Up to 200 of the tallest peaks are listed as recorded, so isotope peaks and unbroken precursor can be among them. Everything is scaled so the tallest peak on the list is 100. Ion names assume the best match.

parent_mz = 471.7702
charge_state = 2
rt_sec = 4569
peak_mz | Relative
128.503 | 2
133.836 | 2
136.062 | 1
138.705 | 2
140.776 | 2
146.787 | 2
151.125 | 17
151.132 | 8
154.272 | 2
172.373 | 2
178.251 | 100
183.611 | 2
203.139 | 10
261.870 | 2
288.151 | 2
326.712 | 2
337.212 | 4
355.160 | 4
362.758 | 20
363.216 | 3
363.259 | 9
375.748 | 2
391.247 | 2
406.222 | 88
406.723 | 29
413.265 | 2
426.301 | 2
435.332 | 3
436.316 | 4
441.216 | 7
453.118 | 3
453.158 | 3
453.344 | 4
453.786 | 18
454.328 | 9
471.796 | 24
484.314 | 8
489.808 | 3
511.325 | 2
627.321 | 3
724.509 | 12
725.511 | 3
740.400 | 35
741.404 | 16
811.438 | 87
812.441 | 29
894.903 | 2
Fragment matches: 203.139 [y2]; 484.314 [y5]; 627.321 [b6]; 740.400 [b7]; 811.438 [b8]; 441.216 [b4-H2O]; 741.404 [b7 13C]; 812.441 [b8 13C]
What it could be:
1. M(+15.99)PTIPALAL [secure]
Modifications: oxidation on M1 | Elemental formula: C43H75N9O12S | Precursor mass error: +0.3 ppm | Source protein: Dedicator of cytokinesis protein 2 (DOCK2, Q92608) | Protein's organism: Homo sapiens | Measured neutral mass: 941.526 Da | Stretches of unproven order: M1-I4, P5-A6

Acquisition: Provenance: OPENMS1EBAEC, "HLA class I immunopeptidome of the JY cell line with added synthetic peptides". Source organism: Homo sapiens. Experimental condition: strain: JY cell line. These are peptides measured without any protease digest. Fragmentation was done with CID.